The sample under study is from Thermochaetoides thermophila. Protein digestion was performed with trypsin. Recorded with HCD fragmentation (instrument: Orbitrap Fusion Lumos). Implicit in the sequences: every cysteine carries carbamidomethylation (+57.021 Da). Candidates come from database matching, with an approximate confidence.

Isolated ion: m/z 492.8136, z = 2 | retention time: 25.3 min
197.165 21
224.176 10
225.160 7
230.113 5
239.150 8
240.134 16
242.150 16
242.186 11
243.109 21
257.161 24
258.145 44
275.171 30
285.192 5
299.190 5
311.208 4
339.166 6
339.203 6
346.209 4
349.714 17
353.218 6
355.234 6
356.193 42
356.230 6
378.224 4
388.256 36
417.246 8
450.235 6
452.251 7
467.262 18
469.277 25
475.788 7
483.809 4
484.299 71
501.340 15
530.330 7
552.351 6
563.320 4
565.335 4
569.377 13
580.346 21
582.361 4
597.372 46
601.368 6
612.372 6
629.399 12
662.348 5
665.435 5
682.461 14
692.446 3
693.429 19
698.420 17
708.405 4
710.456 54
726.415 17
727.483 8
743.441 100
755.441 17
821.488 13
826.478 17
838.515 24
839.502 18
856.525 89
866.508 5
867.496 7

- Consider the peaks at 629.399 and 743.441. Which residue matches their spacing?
  Delta = 114.042; match: asparagine (N) (residue mass 114.043).

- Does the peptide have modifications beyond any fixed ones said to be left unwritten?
  No, none to report.

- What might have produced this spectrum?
  KLNQILQK
Assignment confidence: 99%

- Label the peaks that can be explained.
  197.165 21 none
224.176 10 b(2)-H2O
225.160 7 b(2)-NH3
230.113 5 none
239.150 8 none
240.134 16 none
242.150 16 internal QI
242.186 11 b(2)
243.109 21 internal NQ
257.161 24 y(2)-H2O
258.145 44 y(2)-NH3
275.171 30 y(2)
285.192 5 none
299.190 5 b(5)++
311.208 4 none
339.166 6 none
339.203 6 b(3)-NH3
346.209 4 none
349.714 17 none
353.218 6 none
355.234 6 internal QIL
356.193 42 internal LNQ
356.230 6 b(3)
378.224 4 none
388.256 36 y(3)
417.246 8 none
450.235 6 none
452.251 7 none
467.262 18 b(4)-NH3
469.277 25 internal LNQI
475.788 7 none
483.809 4 precursor-H2O++
484.299 71 precursor-NH3++
501.340 15 y(4)
530.330 7 none
552.351 6 none
563.320 4 none
565.335 4 none
569.377 13 a(5)
580.346 21 b(5)-NH3
582.361 4 none
597.372 46 b(5)
601.368 6 none
612.372 6 y(5)-NH3
629.399 12 y(5)
662.348 5 none
665.435 5 none
682.461 14 a(6)
692.446 3 b(6)-H2O
693.429 19 b(6)-NH3
698.420 17 none
708.405 4 none
710.456 54 b(6)
726.415 17 y(6)-NH3
727.483 8 none
743.441 100 y(6)
755.441 17 none
821.488 13 b(7)-NH3
826.478 17 none
838.515 24 b(7)
839.502 18 y(7)-NH3
856.525 89 y(7)
866.508 5 none
867.496 7 none

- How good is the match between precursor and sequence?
  Computed m/z 492.8137, giving -0.1 ppm error.

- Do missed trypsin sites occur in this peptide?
  1 missed, following K1.